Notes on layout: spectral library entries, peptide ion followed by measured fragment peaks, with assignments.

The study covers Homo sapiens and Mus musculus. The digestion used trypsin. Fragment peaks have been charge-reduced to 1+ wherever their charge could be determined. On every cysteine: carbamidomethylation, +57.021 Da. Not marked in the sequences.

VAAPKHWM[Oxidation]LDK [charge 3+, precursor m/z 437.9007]
101.070: 14; 110.071: 25 immonium H; 115.086: 14
120.080: 62; 129.102: 100 y1-H2O; 130.085: 15 y1-NH3
136.075: 37; 143.117: 34 a2; 147.112: 32 y1
171.112: 31 b2; 173.128: 53; 175.118: 29
185.164: 13; 191.117: 26; 219.112: 20
223.092: 41; 225.107: 19; 226.154: 26
237.072: 35; 237.107: 21; 239.087: 77
257.652: 29; 444.561: 14; 445.900: 15
514.296: 31; 529.288: 18; 545.300: 14
658.386: 25; 659.355: 13; 785.404: 20
845.389: 14 y6; 876.488: 20; 887.408: 31
891.498: 34; 1006.537: 20 y8-CH4SO; 1055.556: 21
1070.538: 69 y8; 1077.577: 16 y9-CH4SO; 1141.573: 40 y9
1212.606: 48 y10
Probability correct: 0.99